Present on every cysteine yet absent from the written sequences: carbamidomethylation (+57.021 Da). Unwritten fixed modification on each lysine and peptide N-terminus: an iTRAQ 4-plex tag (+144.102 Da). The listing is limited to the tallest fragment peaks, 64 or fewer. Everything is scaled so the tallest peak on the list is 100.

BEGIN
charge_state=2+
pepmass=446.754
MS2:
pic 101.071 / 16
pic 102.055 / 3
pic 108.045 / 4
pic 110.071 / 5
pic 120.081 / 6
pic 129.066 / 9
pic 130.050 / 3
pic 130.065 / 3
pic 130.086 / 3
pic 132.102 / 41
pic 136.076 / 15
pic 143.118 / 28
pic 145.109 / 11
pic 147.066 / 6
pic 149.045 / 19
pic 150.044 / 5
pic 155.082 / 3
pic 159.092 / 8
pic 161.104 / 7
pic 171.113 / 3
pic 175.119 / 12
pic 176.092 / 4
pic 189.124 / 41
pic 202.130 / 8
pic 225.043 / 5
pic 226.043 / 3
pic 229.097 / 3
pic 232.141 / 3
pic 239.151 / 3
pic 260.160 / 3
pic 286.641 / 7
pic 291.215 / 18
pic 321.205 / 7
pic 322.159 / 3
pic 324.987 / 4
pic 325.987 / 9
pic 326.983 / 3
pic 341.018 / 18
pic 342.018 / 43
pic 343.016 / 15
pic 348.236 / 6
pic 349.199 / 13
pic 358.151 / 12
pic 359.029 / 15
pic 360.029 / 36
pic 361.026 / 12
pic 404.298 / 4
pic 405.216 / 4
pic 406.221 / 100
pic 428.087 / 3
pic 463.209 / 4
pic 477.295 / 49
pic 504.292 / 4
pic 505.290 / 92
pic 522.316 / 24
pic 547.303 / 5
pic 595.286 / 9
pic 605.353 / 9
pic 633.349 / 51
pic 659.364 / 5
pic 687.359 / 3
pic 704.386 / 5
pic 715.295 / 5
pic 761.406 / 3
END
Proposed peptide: GFGVQAGL [confident]
Calculated monoisotopic mass: 891.4936 Da
Matched intensity: 53%
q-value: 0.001
From protein: NADH dehydrogenase [ubiquinone] flavoprotein 2, mitochondrial (Ndufv2, Q9D6J6)
Protein positions: 241-248
Neutral mass: 891.493 Da
Order not shown by the fragments: none
Marked peaks:
immonium Q: 101.07
immonium F: 120.08
internal AG: 129.07
y(1): 132.10
whole tag: 145.11
y(2)-H2O: 171.11
y(2): 189.12
b(1): 202.13
y(3): 260.16
a(2): 321.21
b(2): 349.20
b(3): 406.22
a(4): 477.30
b(4): 505.29
a(5): 605.35
b(5): 633.35
b(6)-NH3: 687.36
b(6): 704.39
b(7): 761.41

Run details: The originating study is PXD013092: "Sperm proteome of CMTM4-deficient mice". Biological source: Mus musculus. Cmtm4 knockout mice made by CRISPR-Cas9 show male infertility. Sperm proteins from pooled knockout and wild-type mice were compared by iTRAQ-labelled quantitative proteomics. Experimental condition: material: sperm; itraq mix: Cmtm4 knockout and wild type. Proteins were cut into peptides with trypsin. Instrument of acquisition: Q Exactive.